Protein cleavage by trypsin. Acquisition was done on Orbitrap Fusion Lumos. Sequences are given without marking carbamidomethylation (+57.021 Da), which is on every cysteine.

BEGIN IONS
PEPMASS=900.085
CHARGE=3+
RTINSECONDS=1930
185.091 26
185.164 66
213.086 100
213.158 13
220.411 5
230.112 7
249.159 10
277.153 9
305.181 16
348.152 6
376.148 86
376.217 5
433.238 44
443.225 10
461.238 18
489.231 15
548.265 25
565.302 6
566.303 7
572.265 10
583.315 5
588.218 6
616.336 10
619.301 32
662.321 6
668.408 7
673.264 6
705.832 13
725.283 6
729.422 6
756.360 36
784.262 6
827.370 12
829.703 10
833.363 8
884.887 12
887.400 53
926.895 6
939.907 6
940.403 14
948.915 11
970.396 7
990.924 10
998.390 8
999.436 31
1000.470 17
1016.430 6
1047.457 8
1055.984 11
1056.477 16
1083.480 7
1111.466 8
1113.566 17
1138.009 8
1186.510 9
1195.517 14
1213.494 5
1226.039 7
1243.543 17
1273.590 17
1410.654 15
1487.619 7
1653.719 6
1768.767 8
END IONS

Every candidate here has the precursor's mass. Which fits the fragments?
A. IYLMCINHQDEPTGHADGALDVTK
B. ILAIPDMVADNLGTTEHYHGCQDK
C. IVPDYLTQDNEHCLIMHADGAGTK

Chosen: C (IVPDYLTQDNEHCLIMHADGAGTK). Matching b and y ions: 2 for A, 0 for B and 20 for C.

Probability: 0.99
Annotation:
PD-CO internal: 185.091
a2: 185.164
PD internal: 213.086
b2: 213.158
TQ internal: 230.112
YL-CO internal: 249.159
YL internal: 277.153
y3: 305.181
PDY internal: 376.148
y4: 376.217
y5: 433.238
PDYL internal: 489.231
y6: 548.265
y7: 619.301
y13 2+: 705.832
y8: 756.360
y15 2+: 827.370
y16 2+: 884.887
y9: 887.400
y17-H2O 2+: 939.907
y17-NH3 2+: 940.403
y17 2+: 948.915
y18-NH3 2+: 990.924
y18 2+: 999.436
y19-NH3 2+: 1047.457
y19 2+: 1055.984
y19 2+ isotope: 1056.477
y11: 1113.566
y21-NH3 2+: 1186.510
b22 2+: 1226.039
y22 2+: 1243.543
y12: 1273.590
y13: 1410.654
y16: 1768.767